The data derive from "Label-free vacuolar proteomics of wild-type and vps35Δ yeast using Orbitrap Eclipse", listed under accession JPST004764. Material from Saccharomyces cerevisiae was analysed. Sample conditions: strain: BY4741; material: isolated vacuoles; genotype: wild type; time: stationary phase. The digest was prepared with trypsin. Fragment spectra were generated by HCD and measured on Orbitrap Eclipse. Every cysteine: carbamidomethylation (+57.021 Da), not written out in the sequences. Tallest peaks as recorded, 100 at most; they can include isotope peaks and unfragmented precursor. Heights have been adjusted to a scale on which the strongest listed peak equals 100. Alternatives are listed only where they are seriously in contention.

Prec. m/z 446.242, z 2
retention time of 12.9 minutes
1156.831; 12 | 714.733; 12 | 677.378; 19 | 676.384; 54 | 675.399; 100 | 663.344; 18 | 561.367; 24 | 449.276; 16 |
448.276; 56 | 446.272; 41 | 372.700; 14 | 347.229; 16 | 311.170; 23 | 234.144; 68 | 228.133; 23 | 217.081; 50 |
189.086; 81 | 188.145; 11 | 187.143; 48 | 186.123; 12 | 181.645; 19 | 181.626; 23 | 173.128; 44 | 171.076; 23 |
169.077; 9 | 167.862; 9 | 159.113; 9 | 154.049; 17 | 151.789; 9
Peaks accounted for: 234.144 [y2]; 347.229 [y3]; 448.276 [y4]; 675.399 [y6]; 217.081 [b2]; 189.086 [a2]; 228.133 [int(NI)]; 449.276 [y4 M+1]
Proposed peptide: SENITISK, probability 99%
Mods: none; Formula: C37H66N10O15; Intensity explained: 48%; From protein: Peptidyl-prolyl cis-trans isomerase ESS1 (ESS1, P22696); Protein's organism: Saccharomyces cerevisiae; Order not fixed by the main ion series: S1-E2, N3-I4, S7-K8